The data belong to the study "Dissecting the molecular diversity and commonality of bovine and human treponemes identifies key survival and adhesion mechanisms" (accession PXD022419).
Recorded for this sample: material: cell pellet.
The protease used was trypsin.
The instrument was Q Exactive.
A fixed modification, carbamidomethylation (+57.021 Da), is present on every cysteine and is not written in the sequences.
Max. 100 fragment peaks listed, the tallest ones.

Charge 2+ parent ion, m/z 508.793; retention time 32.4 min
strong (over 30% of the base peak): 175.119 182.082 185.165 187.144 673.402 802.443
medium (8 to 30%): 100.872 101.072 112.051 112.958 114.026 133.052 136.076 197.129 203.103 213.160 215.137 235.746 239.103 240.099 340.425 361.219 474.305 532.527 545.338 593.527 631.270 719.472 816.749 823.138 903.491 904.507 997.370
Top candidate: ITEQALSVR
Estimated confidence: 99%
Modified residues: none
Calculated mass: 1015.5662 Da
Matched intensity: 41%
Bonds covered: 7 of 8
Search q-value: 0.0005
From protein: ParB-like partition protein (HMPREF9195_00251, A0AA87NSZ4)
Neutral mass: 1015.571 Da
Order not fixed by the main ion series: S7-V8
Peak annotations:
175.12	y1 +R
361.22	y3 +SV
474.31	y4 +L
545.34	y5 +A
673.40	y6 +Q
802.44	y7 +E
903.49	y8 +T
215.14	b2 +IT
197.13	b2-H2O
187.14	a2
101.07	imm(Q)